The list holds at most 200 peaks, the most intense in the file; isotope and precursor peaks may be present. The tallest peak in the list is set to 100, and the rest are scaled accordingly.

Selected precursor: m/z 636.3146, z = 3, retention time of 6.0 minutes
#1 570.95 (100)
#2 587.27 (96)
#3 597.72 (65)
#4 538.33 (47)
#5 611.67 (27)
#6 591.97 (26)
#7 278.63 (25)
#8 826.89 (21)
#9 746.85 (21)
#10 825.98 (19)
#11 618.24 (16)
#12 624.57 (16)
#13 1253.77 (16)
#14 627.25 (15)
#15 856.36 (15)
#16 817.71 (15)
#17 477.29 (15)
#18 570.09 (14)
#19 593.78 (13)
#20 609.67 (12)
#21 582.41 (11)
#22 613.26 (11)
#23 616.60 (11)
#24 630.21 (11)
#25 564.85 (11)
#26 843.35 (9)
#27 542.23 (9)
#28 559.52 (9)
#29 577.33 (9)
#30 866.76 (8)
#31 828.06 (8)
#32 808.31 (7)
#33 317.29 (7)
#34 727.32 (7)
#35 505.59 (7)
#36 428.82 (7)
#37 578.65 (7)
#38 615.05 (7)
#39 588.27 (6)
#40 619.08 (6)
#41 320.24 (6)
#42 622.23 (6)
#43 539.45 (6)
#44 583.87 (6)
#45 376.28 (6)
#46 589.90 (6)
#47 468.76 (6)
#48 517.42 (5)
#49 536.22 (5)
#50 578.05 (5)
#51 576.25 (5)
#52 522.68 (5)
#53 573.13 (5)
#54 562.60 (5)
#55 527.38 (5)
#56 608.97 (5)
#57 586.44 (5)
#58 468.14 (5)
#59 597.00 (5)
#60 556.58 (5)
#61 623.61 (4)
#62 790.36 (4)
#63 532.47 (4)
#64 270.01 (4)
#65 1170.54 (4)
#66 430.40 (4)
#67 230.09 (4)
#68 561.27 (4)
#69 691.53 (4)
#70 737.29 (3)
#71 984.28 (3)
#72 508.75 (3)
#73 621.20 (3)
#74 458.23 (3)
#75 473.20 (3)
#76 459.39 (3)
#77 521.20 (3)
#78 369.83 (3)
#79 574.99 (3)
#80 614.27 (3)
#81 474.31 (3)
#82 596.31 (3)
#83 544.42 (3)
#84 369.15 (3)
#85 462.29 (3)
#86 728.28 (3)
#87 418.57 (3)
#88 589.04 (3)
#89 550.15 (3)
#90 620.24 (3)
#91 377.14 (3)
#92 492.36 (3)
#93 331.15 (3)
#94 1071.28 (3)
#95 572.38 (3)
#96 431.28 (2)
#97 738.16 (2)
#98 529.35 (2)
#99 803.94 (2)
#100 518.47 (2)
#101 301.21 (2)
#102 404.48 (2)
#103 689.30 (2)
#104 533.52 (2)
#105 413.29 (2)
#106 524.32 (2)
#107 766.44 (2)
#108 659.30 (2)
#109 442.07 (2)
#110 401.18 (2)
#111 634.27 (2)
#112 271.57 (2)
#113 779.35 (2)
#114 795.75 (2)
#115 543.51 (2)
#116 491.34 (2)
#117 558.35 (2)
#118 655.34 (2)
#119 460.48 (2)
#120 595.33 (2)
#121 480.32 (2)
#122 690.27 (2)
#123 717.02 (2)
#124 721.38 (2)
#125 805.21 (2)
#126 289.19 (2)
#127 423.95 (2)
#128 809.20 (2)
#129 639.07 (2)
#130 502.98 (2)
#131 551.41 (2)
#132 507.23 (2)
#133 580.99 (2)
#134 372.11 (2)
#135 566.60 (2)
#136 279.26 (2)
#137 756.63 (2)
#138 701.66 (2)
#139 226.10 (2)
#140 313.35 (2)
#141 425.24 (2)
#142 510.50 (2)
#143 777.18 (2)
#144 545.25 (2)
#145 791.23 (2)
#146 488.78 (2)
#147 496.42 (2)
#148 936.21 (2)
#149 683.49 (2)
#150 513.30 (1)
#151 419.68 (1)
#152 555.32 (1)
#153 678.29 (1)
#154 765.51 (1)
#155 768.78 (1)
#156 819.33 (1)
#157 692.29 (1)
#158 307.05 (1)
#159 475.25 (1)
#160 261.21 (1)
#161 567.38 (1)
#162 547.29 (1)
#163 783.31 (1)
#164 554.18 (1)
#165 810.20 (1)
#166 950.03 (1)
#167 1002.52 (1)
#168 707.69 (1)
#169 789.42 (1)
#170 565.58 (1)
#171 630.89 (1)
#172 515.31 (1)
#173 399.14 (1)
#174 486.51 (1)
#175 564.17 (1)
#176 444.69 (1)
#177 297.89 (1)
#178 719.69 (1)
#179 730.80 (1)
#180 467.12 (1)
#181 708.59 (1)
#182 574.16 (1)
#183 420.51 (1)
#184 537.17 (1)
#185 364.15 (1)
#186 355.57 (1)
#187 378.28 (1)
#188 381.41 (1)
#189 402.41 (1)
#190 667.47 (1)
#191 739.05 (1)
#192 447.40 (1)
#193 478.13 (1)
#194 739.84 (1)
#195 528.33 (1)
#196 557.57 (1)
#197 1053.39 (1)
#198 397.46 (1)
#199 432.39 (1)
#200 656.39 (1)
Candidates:
* (tmt)-SPQANEQSVT(ph)PQRR - almost certain, 99%
Mods: a TMT 6/10/11-plex tag on the N-terminus and phosphorylation on T10
Chemical formula: C72[13C]4H129N25[15N]O29P
Monoisotopic mass: 1905.9261 Da
Precursor mass error: -2.2 ppm
Intensity explained: 19%
From protein: Serine/arginine repetitive matrix protein 2 (SRRM2, Q9UQ35)
Protein positions: 857-870
Taxon: Homo sapiens
Measured neutral mass: 1905.922 Da
Specificity: one end was not made by the enzyme
Stretches of unproven order: P2-Q3, Q7-V9, P11-Q12
Matched peaks:
y4-18: 538.33
y4^2: 278.63
y13-98^2: 746.85
b10-98: 1253.77
b10-98^2: 627.25
b6: 856.36
y8-98^2: 477.29
b4: 613.26
b3: 542.23
b13^2: 866.76
b1: 317.29
b5: 727.32
y4-18 13C: 539.45
b9: 1170.54
y5: 737.29
b4 13C: 614.27
b5 13C: 728.28
y2: 331.15

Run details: The sample derives from Homo sapiens. The sample: strain: HEK293T; material: cells; extract: phosphopeptide enrichment (Fe-NTA); fraction: 2. Proteins were subjected to digestion with trypsin. Spectra from Orbitrap Fusion Lumos, fragmentation method CID. Expect fragment mass errors of up to 0.5 m/z.